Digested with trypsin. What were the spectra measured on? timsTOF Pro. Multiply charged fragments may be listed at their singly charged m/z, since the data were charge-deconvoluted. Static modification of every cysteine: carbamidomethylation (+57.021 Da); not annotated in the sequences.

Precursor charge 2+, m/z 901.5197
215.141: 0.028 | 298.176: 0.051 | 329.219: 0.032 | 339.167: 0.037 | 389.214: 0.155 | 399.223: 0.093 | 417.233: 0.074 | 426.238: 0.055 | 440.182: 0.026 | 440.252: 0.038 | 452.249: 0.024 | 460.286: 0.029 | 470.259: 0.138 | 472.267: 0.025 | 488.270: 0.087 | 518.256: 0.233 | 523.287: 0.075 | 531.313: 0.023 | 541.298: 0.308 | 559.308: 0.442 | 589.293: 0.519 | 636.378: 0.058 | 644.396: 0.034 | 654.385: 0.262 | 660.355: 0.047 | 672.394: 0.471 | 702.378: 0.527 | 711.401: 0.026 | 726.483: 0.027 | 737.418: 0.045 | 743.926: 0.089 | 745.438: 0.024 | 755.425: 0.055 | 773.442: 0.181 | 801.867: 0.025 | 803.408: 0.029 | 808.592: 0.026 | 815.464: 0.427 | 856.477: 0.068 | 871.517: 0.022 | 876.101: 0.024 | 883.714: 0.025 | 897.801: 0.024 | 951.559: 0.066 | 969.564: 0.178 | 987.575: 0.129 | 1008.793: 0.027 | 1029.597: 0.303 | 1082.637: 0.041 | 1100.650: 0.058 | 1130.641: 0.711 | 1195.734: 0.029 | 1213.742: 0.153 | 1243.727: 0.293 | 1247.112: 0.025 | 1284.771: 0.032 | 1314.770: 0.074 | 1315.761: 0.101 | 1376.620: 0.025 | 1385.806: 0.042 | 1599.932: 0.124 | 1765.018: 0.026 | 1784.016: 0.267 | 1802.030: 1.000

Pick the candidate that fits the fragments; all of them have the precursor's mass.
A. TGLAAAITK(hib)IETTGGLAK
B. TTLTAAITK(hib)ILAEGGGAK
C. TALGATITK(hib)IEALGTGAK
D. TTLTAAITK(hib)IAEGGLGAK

B, which is TTLTAAITK(hib)ILAEGGGAK. b and y ions matched in the spectrum: 0 for A, 21 for B, 1 for C and 16 for D.

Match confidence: 0.90
Peak labels: internal TL (215.141); b3-H2O (298.176); y5 (389.214); b4-H2O (399.223); b4 (417.233); b5-H2O (470.259); b5 (488.270); y6 (518.256); a6 (531.313); b6-H2O (541.298); b6 (559.308); y7 (589.293); a7 (644.396); b7-H2O (654.385); b7 (672.394); y8 (702.378); y15²⁺ (743.926); b8-H2O (755.425); b8 (773.442); y9 (815.464); b9-H2O (969.564); b9 (987.575); y10 (1029.597); b10-H2O (1082.637); b10 (1100.650); y11 (1130.641); b11-H2O (1195.734); b11 (1213.742); y12 (1243.727); b12 (1284.771); y13 (1314.770); y14 (1385.806); y16 (1599.932); precursor (1802.030)